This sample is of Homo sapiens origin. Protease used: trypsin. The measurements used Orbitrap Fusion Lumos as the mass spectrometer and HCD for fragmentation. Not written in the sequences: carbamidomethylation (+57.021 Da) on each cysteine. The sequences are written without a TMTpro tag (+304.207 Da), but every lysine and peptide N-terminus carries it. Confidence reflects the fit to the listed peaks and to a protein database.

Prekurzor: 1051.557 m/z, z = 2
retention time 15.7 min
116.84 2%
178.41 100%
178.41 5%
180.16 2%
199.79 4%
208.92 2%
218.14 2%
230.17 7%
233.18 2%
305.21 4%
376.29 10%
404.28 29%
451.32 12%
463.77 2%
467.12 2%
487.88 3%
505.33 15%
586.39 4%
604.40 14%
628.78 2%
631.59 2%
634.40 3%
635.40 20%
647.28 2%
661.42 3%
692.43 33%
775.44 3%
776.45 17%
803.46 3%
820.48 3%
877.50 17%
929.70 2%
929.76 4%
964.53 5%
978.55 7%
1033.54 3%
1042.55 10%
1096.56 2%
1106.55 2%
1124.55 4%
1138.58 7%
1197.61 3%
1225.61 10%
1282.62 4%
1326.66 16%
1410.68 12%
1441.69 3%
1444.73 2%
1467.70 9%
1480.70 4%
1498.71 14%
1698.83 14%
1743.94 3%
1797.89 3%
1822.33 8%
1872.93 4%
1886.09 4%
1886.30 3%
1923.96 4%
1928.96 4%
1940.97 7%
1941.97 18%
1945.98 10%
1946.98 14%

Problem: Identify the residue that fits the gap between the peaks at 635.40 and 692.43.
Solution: Here the gap is 57.03, a match for glycine (G) with its residue mass of 57.02.

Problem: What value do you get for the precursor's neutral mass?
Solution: The expression (m/z − 1.00728) × 2 evaluates to 2101.099 Da.

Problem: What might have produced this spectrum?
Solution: VTVGDTSCTGQGPSK
Chance of being right: 99%

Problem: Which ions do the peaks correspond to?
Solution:
y(1): 451.32
y(3): 635.40
y(4): 692.43
y(5): 820.48
y(7): 978.55
y(8): 1138.58
y(10): 1326.66
y(11): 1441.69
y(12): 1498.71
y(14): 1698.83
b(1): 404.28
b(2): 505.33
b(3): 604.40
b(4): 661.42
b(5): 776.45
b(7): 964.53
b(8): 1124.55
b(9): 1225.61
b(10): 1282.62
b(11): 1410.68
b(12): 1467.70
y(5)-NH3: 803.46
y(12)-H2O: 1480.70
b(3)-H2O: 586.39
b(8)-H2O: 1106.55
a(1): 376.29
a(8): 1096.56
a(9): 1197.61
parent-H2O++: 1042.55
cleaved tag: 305.21

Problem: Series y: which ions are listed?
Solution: y1, y3, y4, y5, y7, y8, y10, y11, y12 and y14.

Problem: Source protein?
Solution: RISC-loading complex subunit TARBP2 (TARBP2, Q15633), residues 66 to 80.